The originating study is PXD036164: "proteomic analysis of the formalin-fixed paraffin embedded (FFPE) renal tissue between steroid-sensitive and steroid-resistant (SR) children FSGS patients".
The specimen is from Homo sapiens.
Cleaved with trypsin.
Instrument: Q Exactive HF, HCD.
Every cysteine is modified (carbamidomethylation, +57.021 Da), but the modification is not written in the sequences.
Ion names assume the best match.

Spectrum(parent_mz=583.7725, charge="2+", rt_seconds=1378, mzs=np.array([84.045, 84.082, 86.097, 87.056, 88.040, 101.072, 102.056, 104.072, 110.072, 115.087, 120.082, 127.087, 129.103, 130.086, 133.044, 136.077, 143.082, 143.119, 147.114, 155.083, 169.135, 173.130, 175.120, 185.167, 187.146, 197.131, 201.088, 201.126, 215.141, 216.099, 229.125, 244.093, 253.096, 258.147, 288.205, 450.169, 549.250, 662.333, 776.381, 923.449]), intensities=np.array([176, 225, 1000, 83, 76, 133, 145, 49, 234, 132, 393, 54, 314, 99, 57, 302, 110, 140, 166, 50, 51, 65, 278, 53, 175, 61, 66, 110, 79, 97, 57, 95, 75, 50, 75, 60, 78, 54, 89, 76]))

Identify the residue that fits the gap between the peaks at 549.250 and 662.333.
A residue mass of 113.084, that of leucine or isoleucine (L/I), matches the observed gap of 113.083.

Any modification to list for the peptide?
Modifications to report: none.

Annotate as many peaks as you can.
86.097 (imm L/I); 120.082 (imm F); 175.120 (y1); 84.045 (imm E-18); 102.056 (imm E); 216.099 (a2); 244.093 (b2); 776.381 (y6); 87.056 (a1); 549.250 (y4); 923.449 (y7); 88.040 (imm D); 133.044 (imm C(cam)); 662.333 (y5)

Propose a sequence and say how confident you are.
NEFNLVCDR [0.99]

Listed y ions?
y1, y4, y5, y6 and y7.

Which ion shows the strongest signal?
The signal at m/z 86.097 corresponds to imm L/I, namely the immonium ion of leucine or isoleucine.

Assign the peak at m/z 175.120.
The peak at m/z 175.120 comes from y1, that is, the last residue (R), charge 1+.